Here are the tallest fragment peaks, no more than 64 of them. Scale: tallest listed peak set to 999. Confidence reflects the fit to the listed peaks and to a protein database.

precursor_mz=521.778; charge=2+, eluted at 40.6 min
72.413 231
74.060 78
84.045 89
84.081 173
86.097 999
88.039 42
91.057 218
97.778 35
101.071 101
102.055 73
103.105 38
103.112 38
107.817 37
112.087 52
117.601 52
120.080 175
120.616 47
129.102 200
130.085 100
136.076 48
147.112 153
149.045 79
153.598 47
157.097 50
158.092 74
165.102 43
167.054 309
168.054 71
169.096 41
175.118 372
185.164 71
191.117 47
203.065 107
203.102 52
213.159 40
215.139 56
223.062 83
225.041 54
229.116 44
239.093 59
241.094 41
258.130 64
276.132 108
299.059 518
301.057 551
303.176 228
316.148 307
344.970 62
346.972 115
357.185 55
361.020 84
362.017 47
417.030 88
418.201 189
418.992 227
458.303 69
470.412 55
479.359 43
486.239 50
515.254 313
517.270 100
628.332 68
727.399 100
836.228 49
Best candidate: SDLVLPN[Deamidated]GAR
Assignment confidence: almost certain
Calculated monoisotopic mass: 1041.5455 Da; Explained intensity: 36%; Bonds covered: 7 of 9; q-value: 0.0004; Species: Nitrospira moscoviensis; Precursor neutral mass: 1041.541 Da
Peak annotations: 86.097 immonium L/I | 175.118 y1 | 515.254 y5 | 316.148 b3 | 303.176 y3 | 418.201 y4 | 203.065 b2 | 727.399 y7 | 158.092 y1-17 | 628.332 y6 | 258.130 y5^2+ | 112.087 immonium R-17 | 88.039 immonium D

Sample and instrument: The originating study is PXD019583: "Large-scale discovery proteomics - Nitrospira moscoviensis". Source species: Nitrospira moscoviensis. Proteolysis was carried out with trypsin. The peptides were measured on Q Exactive.